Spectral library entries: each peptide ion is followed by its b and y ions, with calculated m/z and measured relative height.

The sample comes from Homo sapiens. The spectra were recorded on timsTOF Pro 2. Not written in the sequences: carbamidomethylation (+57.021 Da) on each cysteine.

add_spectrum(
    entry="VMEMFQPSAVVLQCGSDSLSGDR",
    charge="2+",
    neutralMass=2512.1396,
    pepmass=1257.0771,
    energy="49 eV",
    peaks=[(360.159, 0.172, "b3"), (434.199, 0.453, "y4"), (491.199, 0.422, "b4"), (634.315, 0.375, "y6"), (638.268, 0.750, "b5"), (749.342, 0.547, "y7"), (766.326, 0.859, "b6"), (836.374, 0.359, "y8"), (893.396, 0.219, "y9"), (1120.517, 1.000, "b10"), (1219.585, 0.453, "b11"), (1294.569, 0.156, "y12"), (1393.638, 0.391, "y13"), (1492.706, 0.625, "y14"), (1650.775, 0.891, "y16")]
)

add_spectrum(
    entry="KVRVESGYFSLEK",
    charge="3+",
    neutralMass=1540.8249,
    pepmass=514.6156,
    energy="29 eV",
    peaks=[(276.155, 0.426, "y2"), (312.174, 0.532, "y5++"), (460.253, 0.468, "b8++"), (476.271, 0.734, "y4"), (533.788, 1.000, "b9++"), (623.340, 0.383, "y5"), (698.367, 0.532, "b12++"), (707.372, 0.426, "y12++"), (756.436, 0.117, "b7"), (786.403, 0.245, "y6"), (919.500, 0.255, "b8"), (930.457, 0.245, "y8"), (1153.600, 0.117, "b10")]
)

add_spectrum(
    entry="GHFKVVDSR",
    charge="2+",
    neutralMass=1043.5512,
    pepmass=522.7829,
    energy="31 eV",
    peaks=[(195.088, 0.553, "b2"), (262.151, 1.000, "y2"), (342.156, 0.404, "b3"), (377.178, 0.241, "y3"), (470.251, 0.184, "b4"), (476.246, 0.504, "y4"), (569.319, 0.377, "b5"), (575.315, 0.710, "y5"), (668.388, 0.202, "b6"), (703.410, 0.996, "y6"), (783.415, 0.219, "b7"), (850.478, 0.522, "y7"), (870.447, 0.237, "b8")]
)

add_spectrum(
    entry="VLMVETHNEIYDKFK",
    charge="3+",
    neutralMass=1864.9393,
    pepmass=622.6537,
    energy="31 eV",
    peaks=[(213.160, 0.985, "b2"), (294.181, 0.582, "y2"), (422.276, 0.373, "y3"), (537.303, 0.731, "y4"), (597.301, 0.776, "y9++"), (647.825, 0.478, "y10++"), (712.346, 0.627, "y11++"), (761.880, 1.000, "y12++"), (813.451, 0.463, "y6"), (827.401, 0.940, "y13++"), (883.943, 0.313, "y14++"), (942.493, 0.448, "y7"), (1056.536, 0.328, "y8"), (1294.643, 0.388, "y10"), (1423.685, 0.299, "y11")]
)

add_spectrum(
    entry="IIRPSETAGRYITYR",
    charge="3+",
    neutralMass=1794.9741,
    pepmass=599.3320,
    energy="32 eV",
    peaks=[(284.184, 0.108, "b5++"), (348.706, 0.527, "b6++"), (383.277, 0.430, "b3"), (439.230, 0.280, "y3"), (541.309, 0.677, "b10++"), (550.796, 0.237, "y9++"), (552.314, 0.441, "y4"), (615.317, 1.000, "y10++"), (622.841, 0.699, "b11++"), (658.833, 0.462, "y11++"), (679.383, 0.280, "b12++"), (696.404, 0.258, "b6"), (707.360, 0.634, "y12++"), (715.377, 0.624, "y5"), (729.907, 0.226, "b13++"), (797.452, 0.376, "b7"), (811.438, 0.108, "b14++")]
)

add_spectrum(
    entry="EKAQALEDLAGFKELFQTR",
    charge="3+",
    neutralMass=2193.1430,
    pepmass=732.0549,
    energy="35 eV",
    peaks=[(329.182, 0.598, "b3"), (457.241, 0.391, "b4"), (461.261, 0.261, "y7++"), (499.761, 0.250, "b9++"), (528.278, 1.000, "b5"), (534.795, 0.239, "y8++"), (535.280, 0.630, "b10++"), (551.294, 0.500, "y4"), (563.306, 0.283, "y9++"), (598.825, 0.261, "y10++"), (641.362, 0.500, "b6"), (655.367, 0.315, "y11++"), (664.378, 0.391, "y5"), (701.372, 0.250, "b13++"), (712.880, 0.283, "y12++"), (777.402, 0.489, "y13++"), (793.420, 0.402, "y6"), (833.944, 0.217, "y14++"), (869.462, 0.609, "y15++"), (885.431, 0.239, "b8"), (921.515, 0.533, "y7"), (933.491, 0.739, "y16++"), (959.999, 0.109, "b17++"), (969.010, 0.120, "y17++"), (998.515, 0.109, "b9"), (1033.057, 0.435, "y18++"), (1069.552, 0.109, "b10"), (1125.605, 0.293, "y9"), (1309.726, 0.120, "y11"), (1424.753, 0.239, "y12"), (1553.796, 0.120, "y13")]
)

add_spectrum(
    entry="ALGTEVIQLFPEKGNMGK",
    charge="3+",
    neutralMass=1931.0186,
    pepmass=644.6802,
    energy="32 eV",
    peaks=[(430.718, 0.877, "y8++"), (624.824, 0.754, "y11++"), (634.334, 0.584, "y6"), (681.366, 0.369, "y12++"), (795.421, 0.446, "y14++"), (860.429, 0.154, "y8"), (874.456, 1.000, "y16++"), (1007.498, 0.646, "y9"), (1120.582, 0.600, "y10"), (1248.641, 0.954, "y11"), (1361.725, 0.323, "y12")]
)

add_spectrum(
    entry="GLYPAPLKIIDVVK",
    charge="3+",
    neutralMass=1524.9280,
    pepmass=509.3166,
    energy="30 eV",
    peaks=[(407.773, 0.873, "y7++"), (460.277, 0.159, "y4"), (512.842, 0.428, "y9++"), (548.360, 1.000, "y10++"), (573.361, 0.444, "y5"), (814.540, 0.381, "y7"), (1024.677, 0.206, "y9"), (1095.714, 0.159, "y10")]
)

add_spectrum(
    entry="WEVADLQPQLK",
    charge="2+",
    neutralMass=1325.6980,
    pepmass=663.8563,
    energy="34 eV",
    peaks=[(316.129, 1.000, "b2"), (415.198, 0.211, "b3"), (485.308, 0.821, "y4"), (486.235, 0.398, "b4"), (601.262, 0.406, "b5"), (613.367, 0.098, "y5"), (714.346, 0.244, "b6"), (726.451, 0.431, "y6"), (841.478, 0.561, "y7"), (912.515, 0.309, "y8"), (1011.583, 0.488, "y9"), (1140.626, 0.171, "y10")]
)

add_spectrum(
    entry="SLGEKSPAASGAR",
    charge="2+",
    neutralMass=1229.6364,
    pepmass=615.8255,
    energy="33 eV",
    peaks=[(201.123, 0.098, "b2"), (258.145, 0.107, "b3"), (303.178, 0.121, "y3"), (387.187, 0.627, "b4"), (390.210, 0.142, "y4"), (461.247, 0.194, "y5"), (515.282, 0.066, "b5"), (532.284, 0.101, "y6"), (602.314, 0.098, "b6"), (629.337, 1.000, "y7"), (699.367, 0.064, "b7"), (716.369, 0.705, "y8"), (770.404, 0.081, "b8"), (841.441, 0.032, "b9"), (844.464, 0.159, "y9"), (973.506, 0.199, "y10"), (1030.528, 0.208, "y11"), (1056.532, 0.171, "b12")]
)

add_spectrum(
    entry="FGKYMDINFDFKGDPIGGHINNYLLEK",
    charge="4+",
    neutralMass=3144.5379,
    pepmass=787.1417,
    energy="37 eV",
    peaks=[(333.192, 0.282, "b3"), (389.239, 0.494, "y3"), (485.229, 0.635, "b8++"), (496.255, 0.565, "b4"), (572.311, 0.388, "y9++"), (600.822, 0.259, "y10++"), (616.276, 0.518, "b10++"), (627.296, 0.506, "b5"), (629.333, 0.129, "y11++"), (665.387, 0.518, "y5"), (685.875, 0.153, "y12++"), (734.401, 0.118, "y13++"), (742.323, 0.529, "b6"), (779.430, 0.553, "y6"), (820.426, 0.118, "y15++"), (855.407, 0.612, "b7"), (884.473, 1.000, "y16++"), (893.473, 0.271, "y7"), (958.007, 0.306, "y17++"), (973.461, 0.318, "b17++"), (1001.972, 0.553, "b18++"), (1006.557, 0.153, "y8"), (1070.501, 0.153, "b19++"), (1089.055, 0.282, "y19++"), (1146.076, 0.177, "y20++"), (1202.618, 0.282, "y21++"), (1231.545, 0.129, "b10"), (1257.659, 0.259, "y11")]
)

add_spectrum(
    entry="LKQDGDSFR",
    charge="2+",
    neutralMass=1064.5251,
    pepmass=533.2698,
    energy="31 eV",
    peaks=[(242.186, 0.456, "b2"), (370.245, 0.825, "b3"), (409.219, 0.211, "y3"), (524.246, 0.421, "y4"), (581.268, 0.351, "y5"), (696.295, 0.912, "y6"), (824.353, 0.930, "y7"), (952.448, 1.000, "y8")]
)